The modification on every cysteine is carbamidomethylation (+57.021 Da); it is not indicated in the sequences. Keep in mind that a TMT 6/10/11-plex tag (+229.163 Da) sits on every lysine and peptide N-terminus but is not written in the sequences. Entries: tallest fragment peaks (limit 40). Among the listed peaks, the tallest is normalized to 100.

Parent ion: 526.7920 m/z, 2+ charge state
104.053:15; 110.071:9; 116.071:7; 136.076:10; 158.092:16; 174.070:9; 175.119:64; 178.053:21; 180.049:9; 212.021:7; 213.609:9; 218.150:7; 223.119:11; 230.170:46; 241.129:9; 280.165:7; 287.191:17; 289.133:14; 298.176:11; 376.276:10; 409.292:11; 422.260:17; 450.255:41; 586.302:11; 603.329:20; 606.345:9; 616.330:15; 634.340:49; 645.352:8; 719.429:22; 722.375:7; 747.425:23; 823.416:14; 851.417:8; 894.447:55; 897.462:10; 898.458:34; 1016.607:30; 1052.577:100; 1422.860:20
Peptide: GYPSLMR 0.98
PTMs: only the fixed ones
Elemental formula: C44[13C]4H78N11[15N]O12S
Cleavages seen: 5 of 6
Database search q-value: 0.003
Protein match: Tripartite motif-containing protein 29 (TRIM29, Q14134)
Location: 543-549
Fragment matches:
175.119  y1
603.329  y5
287.191  b1
450.255  b2
634.340  b4
747.425  b5
158.092  y1-NH3
289.133  y2-NH3
586.302  y5-NH3
616.330  b4-H2O
422.260  a2
606.345  a4
719.429  a5
1052.577  parent
280.165  internal PSL-H2O
298.176  internal PSL
104.053  Imm-M
136.076  Imm-Y
230.170  whole tag

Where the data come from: Organism(s): Homo sapiens. Conditions of this sample: material: esophageal biopsy; multiplexed: Barrett's esophagus, paired adjacent normal and non-Barrett's control biopsies. Proteolytic enzyme: trypsin. MS/MS acquired on Q Exactive HF-X. The peak lists were processed by MaxQuant, which moves fragments of known charge to their 1+ m/z.